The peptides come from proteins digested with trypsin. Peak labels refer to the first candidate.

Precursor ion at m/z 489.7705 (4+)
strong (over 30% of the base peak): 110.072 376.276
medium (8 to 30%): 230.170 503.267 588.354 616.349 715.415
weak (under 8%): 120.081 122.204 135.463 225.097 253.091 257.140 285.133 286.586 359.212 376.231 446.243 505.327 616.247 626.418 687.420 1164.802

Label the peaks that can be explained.
110.072 imm H; 120.081 imm F; 225.097 int(DH-CO); 230.170 tag ion; 253.091 int(DH); 257.140 int(HF-CO); 285.133 int(HF); 359.212 b(1); 376.276 y(1); 446.243 b(2); 503.267 b(3); 588.354 a(4); 616.349 b(4); 626.418 y(3); 687.420 a(5); 715.415 b(5)

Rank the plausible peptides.
#1 [TMT6plex]-ESGLVHFSEDHIK[TMT6plex], high, 99%

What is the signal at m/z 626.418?
Identity of m/z 626.418: y(3) - the last 3 residues (HIK), charge 1+.

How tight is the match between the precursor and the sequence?
+0.5 ppm, based on a calculated m/z of 489.7702.

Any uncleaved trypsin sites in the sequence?
None.

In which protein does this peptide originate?
Cyclin-dependent kinase 12 (CDK12, Q9NYV4), residues 825 to 837.